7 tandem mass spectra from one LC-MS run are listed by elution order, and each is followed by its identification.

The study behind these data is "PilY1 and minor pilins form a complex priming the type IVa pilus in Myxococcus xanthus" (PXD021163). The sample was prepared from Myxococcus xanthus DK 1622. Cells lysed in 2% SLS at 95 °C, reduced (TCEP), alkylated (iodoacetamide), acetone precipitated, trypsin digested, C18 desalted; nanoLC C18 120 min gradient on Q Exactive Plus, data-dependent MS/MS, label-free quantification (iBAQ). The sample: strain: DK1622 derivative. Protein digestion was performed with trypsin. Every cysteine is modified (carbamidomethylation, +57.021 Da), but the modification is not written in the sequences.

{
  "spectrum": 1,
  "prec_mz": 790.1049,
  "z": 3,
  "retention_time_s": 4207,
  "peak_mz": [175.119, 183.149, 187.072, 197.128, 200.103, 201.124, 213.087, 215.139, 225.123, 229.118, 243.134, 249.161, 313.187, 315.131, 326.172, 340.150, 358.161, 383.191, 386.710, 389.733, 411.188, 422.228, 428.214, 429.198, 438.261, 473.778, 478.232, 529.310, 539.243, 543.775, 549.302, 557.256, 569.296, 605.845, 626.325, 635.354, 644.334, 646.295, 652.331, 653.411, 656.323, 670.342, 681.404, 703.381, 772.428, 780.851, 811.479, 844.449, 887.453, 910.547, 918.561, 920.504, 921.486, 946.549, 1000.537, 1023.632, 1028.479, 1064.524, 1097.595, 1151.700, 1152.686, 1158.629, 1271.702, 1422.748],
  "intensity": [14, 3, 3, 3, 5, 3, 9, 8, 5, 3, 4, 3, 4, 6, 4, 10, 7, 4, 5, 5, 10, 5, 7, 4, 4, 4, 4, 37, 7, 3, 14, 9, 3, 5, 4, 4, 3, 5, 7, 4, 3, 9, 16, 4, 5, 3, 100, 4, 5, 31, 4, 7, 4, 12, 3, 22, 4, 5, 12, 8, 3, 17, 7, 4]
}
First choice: SRLPNLPPAPDLPLDKDPGSLR
Confidence in the match: 99%
Next best: -
Modified residues: none
Organism: Myxococcus xanthus
Ion assignments: 175.119: y1 | 326.172: PDL internal | 389.733: b7^2 | 438.261: b8^2 | 473.778: b9^2 | 478.232: PPAPD internal | 529.310: y5 | 549.302: y10^2 | 569.296: PLDKD internal | 605.845: y11^2 | 626.325: y6-H2O | 644.334: y6 | 653.411: a6 | 681.404: b6 | 772.428: y7 | 844.449: y16^2 | 887.453: y8 | 920.504: b17^2 | 946.549: b9 | 1000.537: y9 | 1097.595: y10 | 1158.629: b11 | 1271.702: b12 | 1422.748: y13
Apparently also in the isolation window: ELDAQLVPLQQAVR/2 at m/z 790.44, with 243.134: b2 | 358.161: b3 | 429.198: b4 | 557.256: b5 | 670.342: b6 | 811.479: y7 | 910.547: y8 | 1023.632: y9

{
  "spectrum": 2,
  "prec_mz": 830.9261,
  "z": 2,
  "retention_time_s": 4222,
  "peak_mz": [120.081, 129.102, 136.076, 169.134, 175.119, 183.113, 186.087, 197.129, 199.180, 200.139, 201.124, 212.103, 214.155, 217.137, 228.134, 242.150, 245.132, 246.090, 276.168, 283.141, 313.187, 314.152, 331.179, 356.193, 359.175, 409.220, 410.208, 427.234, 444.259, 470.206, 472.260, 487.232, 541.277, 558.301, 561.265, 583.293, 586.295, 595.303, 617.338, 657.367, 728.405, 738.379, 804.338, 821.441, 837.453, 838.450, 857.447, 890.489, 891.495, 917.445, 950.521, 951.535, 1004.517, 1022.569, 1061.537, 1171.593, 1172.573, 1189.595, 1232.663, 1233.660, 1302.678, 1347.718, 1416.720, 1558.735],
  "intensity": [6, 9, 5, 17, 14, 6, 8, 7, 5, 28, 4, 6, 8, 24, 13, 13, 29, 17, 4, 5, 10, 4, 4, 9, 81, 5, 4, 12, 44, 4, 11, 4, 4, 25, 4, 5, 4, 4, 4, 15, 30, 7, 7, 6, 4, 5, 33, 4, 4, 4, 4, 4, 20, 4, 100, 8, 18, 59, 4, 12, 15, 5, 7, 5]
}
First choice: LMNIQGFEAVNPATR
Confidence in the match: 99%
Next best: -
Modified residues: none
Organism: Myxococcus xanthus
Ion assignments: 120.081: immonium F | 175.119: y1 | 186.087: QG internal | 200.139: NI-CO internal | 212.103: NP internal | 214.155: IQ-CO internal | 217.137: a2 | 228.134: NI internal | 242.150: IQ internal | 245.132: b2 | 246.090: MN internal | 276.168: y2 | 283.141: NPA internal | 331.179: a3 | 356.193: y7-NH3^2 | 359.175: b3 | 427.234: y4-NH3 | 444.259: y4 | 472.260: b4 | 487.232: MNIQ internal | 541.277: y5-NH3 | 558.301: y5 | 583.293: b5-NH3 | 586.295: y11-H2O^2 | 595.303: y11^2 | 657.367: y6 | 728.405: y7 | 857.447: y8 | 1004.517: y9 | 1061.537: y10 | 1171.593: y11-H2O | 1172.573: y11-NH3 | 1189.595: y11 | 1302.678: y12 | 1416.720: y13

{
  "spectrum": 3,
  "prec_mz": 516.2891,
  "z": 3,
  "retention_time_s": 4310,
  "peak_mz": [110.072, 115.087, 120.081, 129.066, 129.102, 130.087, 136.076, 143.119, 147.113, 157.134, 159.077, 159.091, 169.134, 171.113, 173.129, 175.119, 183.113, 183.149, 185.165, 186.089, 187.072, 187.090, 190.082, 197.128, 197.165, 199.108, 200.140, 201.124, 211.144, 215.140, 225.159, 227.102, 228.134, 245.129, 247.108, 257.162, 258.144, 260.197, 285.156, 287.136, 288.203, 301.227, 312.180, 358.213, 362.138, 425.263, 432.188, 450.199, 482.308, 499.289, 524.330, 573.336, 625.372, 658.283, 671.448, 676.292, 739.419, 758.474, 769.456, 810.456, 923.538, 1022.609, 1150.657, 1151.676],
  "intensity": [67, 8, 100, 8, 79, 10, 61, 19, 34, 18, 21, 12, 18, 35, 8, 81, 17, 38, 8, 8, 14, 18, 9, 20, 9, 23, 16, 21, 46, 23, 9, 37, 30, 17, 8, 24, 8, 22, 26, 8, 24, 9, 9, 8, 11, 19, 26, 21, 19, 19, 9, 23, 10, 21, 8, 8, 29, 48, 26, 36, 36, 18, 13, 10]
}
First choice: QYSAPEISAQVLLK
Confidence in the match: 90%
Next best: -
Modified residues: none
Organism: Myxococcus xanthus
Ion assignments: 129.102: y1-H2O | 130.087: y1-NH3 | 136.076: immonium Y | 147.113: y1 | 260.197: y2 | 362.138: b3-NH3 | 432.188: b4-H2O | 450.199: b4 | 658.283: b6-H2O | 671.448: y6 | 676.292: b6 | 758.474: y7 | 1151.676: y11-NH3

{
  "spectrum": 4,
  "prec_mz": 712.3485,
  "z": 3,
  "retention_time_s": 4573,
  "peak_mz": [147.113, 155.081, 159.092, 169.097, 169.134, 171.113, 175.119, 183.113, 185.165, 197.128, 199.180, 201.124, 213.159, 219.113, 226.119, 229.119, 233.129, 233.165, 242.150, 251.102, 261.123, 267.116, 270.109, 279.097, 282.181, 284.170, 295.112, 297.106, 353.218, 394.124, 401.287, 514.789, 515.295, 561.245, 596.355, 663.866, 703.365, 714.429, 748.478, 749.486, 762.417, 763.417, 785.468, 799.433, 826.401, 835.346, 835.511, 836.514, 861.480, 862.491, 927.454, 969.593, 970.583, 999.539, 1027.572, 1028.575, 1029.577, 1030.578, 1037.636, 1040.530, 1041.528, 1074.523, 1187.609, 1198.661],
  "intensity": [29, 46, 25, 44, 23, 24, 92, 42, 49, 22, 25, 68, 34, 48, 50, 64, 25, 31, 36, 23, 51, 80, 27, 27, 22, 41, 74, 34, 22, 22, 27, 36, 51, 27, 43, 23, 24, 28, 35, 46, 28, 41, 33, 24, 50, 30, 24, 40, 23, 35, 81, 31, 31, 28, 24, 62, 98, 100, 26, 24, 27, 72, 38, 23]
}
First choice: LDYDAEGALLFTDDGALAHK
Confidence in the match: 90%
Next best: -
Modified residues: none
Organism: Myxococcus xanthus
Ion assignments: 147.113: y1 | 201.124: a2 | 229.119: b2 | 242.150: GAL internal | 284.170: y2 | 394.124: DYD internal | 596.355: y6 | 826.401: y8 | 835.346: b8 | 927.454: y9 | 1074.523: y10 | 1187.609: y11

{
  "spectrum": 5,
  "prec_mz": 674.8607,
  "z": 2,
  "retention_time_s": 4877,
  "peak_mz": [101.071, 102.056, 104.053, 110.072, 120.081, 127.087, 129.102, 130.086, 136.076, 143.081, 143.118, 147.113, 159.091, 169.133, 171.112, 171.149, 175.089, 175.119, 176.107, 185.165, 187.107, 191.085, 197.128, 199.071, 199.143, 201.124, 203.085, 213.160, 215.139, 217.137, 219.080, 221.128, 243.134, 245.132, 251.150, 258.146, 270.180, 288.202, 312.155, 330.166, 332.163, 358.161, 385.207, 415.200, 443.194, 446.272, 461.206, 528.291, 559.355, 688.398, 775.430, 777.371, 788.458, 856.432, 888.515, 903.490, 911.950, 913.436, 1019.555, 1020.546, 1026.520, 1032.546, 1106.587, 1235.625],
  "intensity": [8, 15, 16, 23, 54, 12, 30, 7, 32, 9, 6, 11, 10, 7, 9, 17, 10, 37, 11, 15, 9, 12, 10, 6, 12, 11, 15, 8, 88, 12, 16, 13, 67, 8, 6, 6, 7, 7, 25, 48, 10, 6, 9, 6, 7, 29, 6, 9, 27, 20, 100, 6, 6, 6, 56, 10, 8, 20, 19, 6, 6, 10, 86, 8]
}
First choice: LESMLSELGTLR
Confidence in the match: 99%
Next best: -
Modified residues: none
Organism: Myxococcus xanthus
Ion assignments: 102.056: immonium E | 104.053: immonium M | 143.118: LG-CO internal | 171.112: LG internal | 175.119: y1 | 191.085: SM-CO internal | 201.124: LS internal | 215.139: a2 | 217.137: ML-CO internal | 219.080: SM internal | 243.134: b2 | 245.132: ML internal | 288.202: y2 | 312.155: b3-H2O | 330.166: b3 | 332.163: SML internal | 443.194: b4-H2O | 446.272: y4 | 461.206: b4 | 559.355: y5 | 688.398: y6 | 775.430: y7 | 888.515: y8 | 1019.555: y9 | 1106.587: y10 | 1235.625: y11

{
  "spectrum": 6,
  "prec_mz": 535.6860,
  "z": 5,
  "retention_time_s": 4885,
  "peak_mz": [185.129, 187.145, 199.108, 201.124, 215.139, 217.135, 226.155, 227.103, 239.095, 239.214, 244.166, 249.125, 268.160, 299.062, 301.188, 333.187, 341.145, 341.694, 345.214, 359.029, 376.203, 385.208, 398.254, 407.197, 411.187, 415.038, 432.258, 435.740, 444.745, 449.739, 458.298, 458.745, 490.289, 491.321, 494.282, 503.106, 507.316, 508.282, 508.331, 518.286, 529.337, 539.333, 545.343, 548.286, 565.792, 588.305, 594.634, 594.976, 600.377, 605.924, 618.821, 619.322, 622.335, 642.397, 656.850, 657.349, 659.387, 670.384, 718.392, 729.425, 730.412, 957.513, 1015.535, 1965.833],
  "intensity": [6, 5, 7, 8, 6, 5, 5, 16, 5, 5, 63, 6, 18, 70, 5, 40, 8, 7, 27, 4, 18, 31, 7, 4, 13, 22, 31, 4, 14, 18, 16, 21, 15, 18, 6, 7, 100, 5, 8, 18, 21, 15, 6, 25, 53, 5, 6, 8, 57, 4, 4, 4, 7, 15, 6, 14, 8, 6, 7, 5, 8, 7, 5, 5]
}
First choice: RAGLHFSFVDLSKPENFEAAITPK
Confidence in the match: 99%
Next best: -
Modified residues: none
Organism: Myxococcus xanthus
Ion assignments: 185.129: AI internal | 187.145: IT-CO internal | 199.108: TP internal | 201.124: LS internal | 215.139: IT internal | 226.155: y2-H2O | 227.103: PE internal | 244.166: y2 | 268.160: b5^2 | 341.145: PEN internal | 341.694: b6^2 | 345.214: y3 | 376.203: b7-H2O^2 | 385.208: b7^2 | 398.254: b4 | 449.739: b8-H2O^2 | 458.298: y4 | 458.745: b8^2 | 508.282: b9^2 | 518.286: b5-NH3 | 529.337: y5 | 565.792: b10^2 | 600.377: y6 | 622.335: b11^2 | 656.850: b12-H2O^2 | 729.425: y7 | 1015.535: b9
Apparently also in the isolation window: RPELSFYKNTLMNLVASR/4 at m/z 535.54, with 333.187: y3 | 432.258: y4 | 545.343: y5 | 659.387: y6

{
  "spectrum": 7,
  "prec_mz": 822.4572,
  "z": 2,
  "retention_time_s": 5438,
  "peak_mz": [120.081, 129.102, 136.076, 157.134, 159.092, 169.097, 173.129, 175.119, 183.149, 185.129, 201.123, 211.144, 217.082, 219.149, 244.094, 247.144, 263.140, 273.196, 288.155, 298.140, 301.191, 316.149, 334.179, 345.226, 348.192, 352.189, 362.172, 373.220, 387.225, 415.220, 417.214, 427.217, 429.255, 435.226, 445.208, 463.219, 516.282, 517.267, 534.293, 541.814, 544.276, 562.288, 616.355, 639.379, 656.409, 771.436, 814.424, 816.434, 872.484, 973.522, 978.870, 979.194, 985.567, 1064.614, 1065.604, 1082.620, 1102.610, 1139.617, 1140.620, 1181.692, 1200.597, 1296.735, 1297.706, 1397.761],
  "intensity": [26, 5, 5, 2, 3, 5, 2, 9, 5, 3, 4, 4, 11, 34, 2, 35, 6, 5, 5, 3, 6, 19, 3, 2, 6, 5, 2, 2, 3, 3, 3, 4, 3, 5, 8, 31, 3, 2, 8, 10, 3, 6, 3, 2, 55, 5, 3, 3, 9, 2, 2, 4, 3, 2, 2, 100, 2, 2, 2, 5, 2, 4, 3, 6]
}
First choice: FVTDVPLTDPLTGLR
Confidence in the match: 99%
Next best: -
Modified residues: none
Organism: Myxococcus xanthus
Ion assignments: 120.081: immonium F | 173.129: VT-CO internal | 175.119: y1 | 183.149: PL-CO internal | 201.123: VT internal | 211.144: PL internal | 217.082: TD internal | 219.149: a2 | 247.144: b2 | 298.140: VTD-H2O internal | 316.149: VTD internal | 345.226: y3 | 348.192: b3 | 415.220: VTDV internal | 427.217: PLTD internal | 435.226: a4 | 445.208: b4-H2O | 463.219: b4 | 534.293: a5 | 541.814: y10^2 | 544.276: b5-H2O | 562.288: b5 | 639.379: y6-NH3 | 656.409: y6 | 771.436: y7 | 872.484: y8 | 985.567: y9 | 1064.614: y10-H2O | 1065.604: y10-NH3 | 1082.620: y10 | 1181.692: y11 | 1397.761: y13